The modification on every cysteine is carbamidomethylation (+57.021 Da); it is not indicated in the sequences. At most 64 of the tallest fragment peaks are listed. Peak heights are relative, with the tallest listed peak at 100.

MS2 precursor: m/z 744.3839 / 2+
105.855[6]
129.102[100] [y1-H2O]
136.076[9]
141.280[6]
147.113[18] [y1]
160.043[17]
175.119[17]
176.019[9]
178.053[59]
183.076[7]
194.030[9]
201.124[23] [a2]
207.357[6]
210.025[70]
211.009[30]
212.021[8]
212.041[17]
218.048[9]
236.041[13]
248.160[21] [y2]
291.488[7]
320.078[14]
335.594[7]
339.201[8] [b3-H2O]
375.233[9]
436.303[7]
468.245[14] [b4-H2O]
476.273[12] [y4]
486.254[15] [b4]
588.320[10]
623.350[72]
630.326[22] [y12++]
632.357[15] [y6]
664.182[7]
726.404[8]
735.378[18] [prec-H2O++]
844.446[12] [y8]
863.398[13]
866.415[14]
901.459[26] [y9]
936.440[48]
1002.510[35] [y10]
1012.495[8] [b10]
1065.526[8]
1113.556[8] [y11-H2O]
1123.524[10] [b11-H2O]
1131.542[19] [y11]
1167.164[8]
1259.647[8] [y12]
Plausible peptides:
1) EVKETGPDGVEVTK (confidence 99%)
Modifications: none
Elemental formula: C63H106N16O25
Stretches of unproven order: E1-V2, P7-D8, G9-V10, E11-V12

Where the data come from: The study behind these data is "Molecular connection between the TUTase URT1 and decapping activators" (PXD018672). The sample under study is from Arabidopsis thaliana. Protein cleavage by trypsin.